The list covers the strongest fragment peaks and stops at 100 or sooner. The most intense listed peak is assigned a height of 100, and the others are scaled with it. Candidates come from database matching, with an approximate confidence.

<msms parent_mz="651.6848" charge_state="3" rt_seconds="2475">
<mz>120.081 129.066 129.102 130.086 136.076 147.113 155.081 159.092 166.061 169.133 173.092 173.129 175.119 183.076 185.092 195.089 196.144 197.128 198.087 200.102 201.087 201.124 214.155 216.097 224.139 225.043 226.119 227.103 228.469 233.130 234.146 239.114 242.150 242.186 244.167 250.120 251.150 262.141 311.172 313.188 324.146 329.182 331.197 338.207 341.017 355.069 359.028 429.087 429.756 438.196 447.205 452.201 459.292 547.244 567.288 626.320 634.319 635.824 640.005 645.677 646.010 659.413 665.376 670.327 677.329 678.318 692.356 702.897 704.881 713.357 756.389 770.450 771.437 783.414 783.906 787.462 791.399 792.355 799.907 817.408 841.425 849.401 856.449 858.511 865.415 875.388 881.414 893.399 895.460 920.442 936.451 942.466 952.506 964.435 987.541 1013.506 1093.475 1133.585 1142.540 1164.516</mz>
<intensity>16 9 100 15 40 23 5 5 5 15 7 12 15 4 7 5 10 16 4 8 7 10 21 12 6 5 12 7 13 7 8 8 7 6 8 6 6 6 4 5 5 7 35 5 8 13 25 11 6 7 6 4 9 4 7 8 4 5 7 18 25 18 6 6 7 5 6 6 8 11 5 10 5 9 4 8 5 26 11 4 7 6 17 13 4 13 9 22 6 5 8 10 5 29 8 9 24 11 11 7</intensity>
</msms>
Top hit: QILSQLKEATQSHQVDK [confident]
Theoretical neutral mass: 1952.0327 Da; Mass error: -0.1 ppm; Backbone bonds with an ion: 13 of 16; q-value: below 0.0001; Source protein: ATPase family AAA domain-containing protein 5 (ATAD5, Q96QE3); Protein positions: 1166-1182; Taxon: Homo sapiens; Observed mass: 1952.033 Da; Order not fixed by the main ion series: Q1-I2, H13-V15
Peak assignments: y1-H2O (129.102), y1-NH3 (130.086), y1 (147.113), a2 (214.155), b2-H2O (224.139), b2 (242.150), y2 (262.141), internal-LSQ-H2O (311.172), internal-LSQ (329.182), b3-NH3 (338.207), y5 (626.320), y11²⁺ (635.824), parent-H2O³⁺ (645.677), parent-NH3³⁺ (646.010), y12²⁺ (692.356), y6 (713.357), y13²⁺ (756.389), y14-NH3²⁺ (791.399), y14²⁺ (799.907), y7 (841.425), y15²⁺ (856.449), b16-NH3²⁺ (895.460), y8 (942.466), y9 (1013.506), y10 (1142.540)

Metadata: The biological material was derived from Homo sapiens. Recorded for this sample: strain: HEK-293T; material: nuclear extract; extract: mNeonGreen-Trap immunoprecipitation. The sample was digested using trypsin. Acquisition: HCD on Orbitrap Exploris 480.